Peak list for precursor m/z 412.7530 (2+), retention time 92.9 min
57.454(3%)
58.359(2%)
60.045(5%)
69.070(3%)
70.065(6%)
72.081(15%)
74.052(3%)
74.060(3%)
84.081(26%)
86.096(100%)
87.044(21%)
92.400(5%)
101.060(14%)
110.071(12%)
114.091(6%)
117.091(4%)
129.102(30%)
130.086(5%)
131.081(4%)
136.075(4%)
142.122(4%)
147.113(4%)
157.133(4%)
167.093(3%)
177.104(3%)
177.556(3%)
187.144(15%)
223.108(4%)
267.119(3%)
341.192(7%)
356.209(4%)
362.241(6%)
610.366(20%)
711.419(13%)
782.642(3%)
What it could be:
1. ITGVLH[Carbamidomethyl]K [strong]
Matched intensity: 69%
Cleavages seen: 4 of 6
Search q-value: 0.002
Protein: Protein RecA (recA, P42445)
Residues: 179-185
Protein's organism: Helicobacter pylori
Annotated peaks:
72.081	imm. V
74.060	imm. T
84.081	imm. K-NH3
86.096	imm. L/I
110.071	imm. H
129.102	y1-H2O
130.086	y1-NH3
147.113	y1
187.144	a2
341.192	y2
356.209	y6++
610.366	y5
711.419	y6

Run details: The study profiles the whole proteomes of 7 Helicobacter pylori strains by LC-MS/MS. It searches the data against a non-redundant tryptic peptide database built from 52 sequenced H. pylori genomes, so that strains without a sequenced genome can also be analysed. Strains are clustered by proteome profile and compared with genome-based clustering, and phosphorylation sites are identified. Sample conditions: organism: Helicobacter pylori. The digesting enzyme was trypsin.